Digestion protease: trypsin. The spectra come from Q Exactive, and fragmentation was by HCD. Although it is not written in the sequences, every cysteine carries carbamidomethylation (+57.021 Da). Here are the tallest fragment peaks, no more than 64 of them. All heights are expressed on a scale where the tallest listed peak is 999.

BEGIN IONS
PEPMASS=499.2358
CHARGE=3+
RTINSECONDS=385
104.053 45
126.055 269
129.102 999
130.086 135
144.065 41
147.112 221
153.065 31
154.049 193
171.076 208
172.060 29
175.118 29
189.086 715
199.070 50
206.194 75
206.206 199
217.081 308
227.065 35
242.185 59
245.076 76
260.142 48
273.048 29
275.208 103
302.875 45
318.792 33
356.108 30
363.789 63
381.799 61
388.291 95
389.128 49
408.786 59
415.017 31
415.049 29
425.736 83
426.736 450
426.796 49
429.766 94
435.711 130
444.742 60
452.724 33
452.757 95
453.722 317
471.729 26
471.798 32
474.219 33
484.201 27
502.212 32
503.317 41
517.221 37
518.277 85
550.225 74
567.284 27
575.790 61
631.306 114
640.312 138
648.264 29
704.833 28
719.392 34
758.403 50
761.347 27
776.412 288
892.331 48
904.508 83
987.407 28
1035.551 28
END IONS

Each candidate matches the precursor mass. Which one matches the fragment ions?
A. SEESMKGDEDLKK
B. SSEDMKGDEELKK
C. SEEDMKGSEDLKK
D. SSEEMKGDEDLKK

C fits best. Matched b and y ions: 8 for A, 4 for B, 14 for C and 5 for D.

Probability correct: 0.99
Assignments: M immonium 104.05, y1-H2O 129.10, y1-NH3 130.09, y1 147.11, a2 189.09, b2-H2O 199.07, b2 217.08, y2 275.21, y3 388.29, int GSED 389.13, y8 2+ 452.76, y4 503.32, y9 2+ 518.28, y10 2+ 575.79, y11-H2O 2+ 631.31, y11 2+ 640.31, y12 2+ 704.83, y6 719.39, y7-H2O 758.40, y7 776.41, y8 904.51, y9 1035.55